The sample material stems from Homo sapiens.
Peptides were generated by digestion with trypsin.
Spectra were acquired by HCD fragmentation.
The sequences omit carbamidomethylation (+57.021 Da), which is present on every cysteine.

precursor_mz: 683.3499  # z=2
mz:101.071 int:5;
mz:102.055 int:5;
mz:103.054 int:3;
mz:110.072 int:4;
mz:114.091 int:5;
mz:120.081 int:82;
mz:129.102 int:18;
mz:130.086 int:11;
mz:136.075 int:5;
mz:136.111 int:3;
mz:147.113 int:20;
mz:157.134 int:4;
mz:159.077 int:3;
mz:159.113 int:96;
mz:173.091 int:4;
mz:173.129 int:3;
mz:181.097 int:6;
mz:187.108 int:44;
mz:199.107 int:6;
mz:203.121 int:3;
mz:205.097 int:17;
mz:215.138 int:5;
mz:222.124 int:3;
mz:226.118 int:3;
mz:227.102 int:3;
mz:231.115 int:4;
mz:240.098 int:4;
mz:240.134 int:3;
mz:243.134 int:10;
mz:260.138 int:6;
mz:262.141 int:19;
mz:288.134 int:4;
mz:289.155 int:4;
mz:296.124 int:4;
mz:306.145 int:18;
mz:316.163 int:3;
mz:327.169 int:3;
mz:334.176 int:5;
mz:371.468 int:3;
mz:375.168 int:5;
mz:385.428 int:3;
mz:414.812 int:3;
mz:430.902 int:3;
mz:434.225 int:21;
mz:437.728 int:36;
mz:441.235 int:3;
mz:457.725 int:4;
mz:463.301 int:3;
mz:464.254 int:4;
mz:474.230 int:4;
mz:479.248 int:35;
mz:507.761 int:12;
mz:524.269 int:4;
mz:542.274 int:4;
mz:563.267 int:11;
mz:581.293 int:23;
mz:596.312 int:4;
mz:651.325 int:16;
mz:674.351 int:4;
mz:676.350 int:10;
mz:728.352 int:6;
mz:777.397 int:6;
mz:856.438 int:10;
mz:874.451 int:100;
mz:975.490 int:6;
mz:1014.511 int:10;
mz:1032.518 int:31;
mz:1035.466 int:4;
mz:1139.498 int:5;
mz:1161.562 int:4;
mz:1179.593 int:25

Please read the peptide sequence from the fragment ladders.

Precursor (2+) at m/z 683.3499: neutral mass 1364.685 Da.

y series from the C-terminal end, starting value H2O + H+ (19.018):
y1 147.113: +128.095 = K
y2 262.141: +115.028 = maybe D
y4 434.225: +172.084 = a mass that would fit A + T
y5 563.267: +129.042 = E
y6 676.350: +113.083 = L/I
y7 777.397: +101.047 = T
y8 874.451: +97.054 = P
y9 975.490: +101.039 = T
y10 1032.518: +57.028 = G
y11 1179.593: +147.075 = F
What is left from the last y ion to MH+: 186.10 = a mass that would fit S + V

b ions read from the N-terminal end; the starting point is a proton (1.007):
b2 187.108: +186.101 = a mass that would fit S + V
b3 334.176: +147.068 = F

Partial sequence: <gap 186.101>FGTPTLE<gap 172.084><gap 115.028>K. L is written for L/I.

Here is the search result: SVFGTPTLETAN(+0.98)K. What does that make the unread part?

186.101 Da is SV, whose residues add up to 186.100.
172.084 Da is TA, whose residues add up to 172.085.
115.028 Da is N(+0.98), whose residues add up to 115.027.
Total: 1364.682 Da calculated, 1364.685 Da from the precursor.

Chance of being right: 0.99
Fragment matches: y(8) at 874.451, a(2) at 159.113, immonium F at 120.081, b(2) at 187.108, y(8)++ at 437.728, y(9)-H2O++ at 479.248, y(10) at 1032.518, y(11) at 1179.593, y(11)-H2O++ at 581.293, y(4) at 434.225, y(1) at 147.113, y(2) at 262.141, y(1)-H2O at 129.102, int FGT at 306.145, int FG at 205.097, y(10)-H2O++ at 507.761, y(5) at 563.267, y(1)-NH3 at 130.086, y(10)-H2O at 1014.511, int LE at 243.134, y(8)-H2O at 856.438, y(6) at 676.350, int TP-H2O at 181.097, y(7) at 777.397, y(9) at 975.490, int TP at 199.107, int TL at 215.138, b(3) at 334.176, immonium E at 102.055, int FGT-H2O at 288.134, b(5)-H2O at 474.230, int TA at 173.091, int PTLE at 441.235, int GT at 159.077, b(3)-H2O at 316.163